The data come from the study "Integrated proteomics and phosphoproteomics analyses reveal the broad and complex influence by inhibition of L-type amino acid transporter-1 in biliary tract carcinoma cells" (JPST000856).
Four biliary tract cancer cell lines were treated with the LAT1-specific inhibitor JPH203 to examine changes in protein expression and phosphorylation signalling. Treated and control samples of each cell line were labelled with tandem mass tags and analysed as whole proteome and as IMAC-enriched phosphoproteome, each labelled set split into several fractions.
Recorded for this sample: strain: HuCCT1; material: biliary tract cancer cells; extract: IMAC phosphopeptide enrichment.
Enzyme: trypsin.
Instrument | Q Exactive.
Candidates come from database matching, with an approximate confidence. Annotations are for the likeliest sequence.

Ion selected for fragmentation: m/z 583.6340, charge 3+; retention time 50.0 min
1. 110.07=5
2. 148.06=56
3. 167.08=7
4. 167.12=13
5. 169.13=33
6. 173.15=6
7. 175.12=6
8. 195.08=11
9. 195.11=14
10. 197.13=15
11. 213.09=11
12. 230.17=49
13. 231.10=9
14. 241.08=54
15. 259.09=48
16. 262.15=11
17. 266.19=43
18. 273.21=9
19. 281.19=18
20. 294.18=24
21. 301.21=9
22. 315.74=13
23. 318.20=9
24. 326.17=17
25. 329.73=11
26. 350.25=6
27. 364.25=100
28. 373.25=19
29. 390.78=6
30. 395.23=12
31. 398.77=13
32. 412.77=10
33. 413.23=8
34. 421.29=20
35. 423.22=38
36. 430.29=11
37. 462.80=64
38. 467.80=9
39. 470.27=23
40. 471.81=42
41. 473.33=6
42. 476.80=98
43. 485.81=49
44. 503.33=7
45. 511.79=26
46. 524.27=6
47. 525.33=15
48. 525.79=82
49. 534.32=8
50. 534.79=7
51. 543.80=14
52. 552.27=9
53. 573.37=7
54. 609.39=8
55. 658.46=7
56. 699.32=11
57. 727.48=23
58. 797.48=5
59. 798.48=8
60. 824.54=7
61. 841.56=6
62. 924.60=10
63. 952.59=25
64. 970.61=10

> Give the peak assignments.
{"148.06": "y_1", "699.32": "y_6", "301.21": "b_1", "658.46": "b_2", "329.73": "b_2 2+", "413.23": "b_3 2+", "525.79": "b_5 2+", "259.09": "y_2-H2O", "727.48": "b_3-H3PO4", "364.25": "b_3-H3PO4 2+", "824.54": "b_4-H3PO4", "412.77": "b_4-H3PO4 2+", "952.59": "b_5-H3PO4", "476.80": "b_5-H3PO4 2+", "525.33": "b_6-H3PO4 2+", "273.21": "a_1", "294.18": "internal-PPV", "326.17": "internal-PVE", "423.22": "internal-PPVE", "552.27": "internal-PPVEE", "230.17": "intact tag"}

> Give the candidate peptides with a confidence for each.
(tmt)-AK(tmt)S(ph)PQPPVEEE
Certainty: 99%
Also possible: nothing close

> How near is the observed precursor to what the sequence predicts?
The theoretical value, m/z 583.6339, yields a relative error of +0.1 ppm.

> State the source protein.
Heterogeneous nuclear ribonucleoprotein U (HNRNPU, Q00839), residues 269 to 279.

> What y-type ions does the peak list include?
y1 and y6.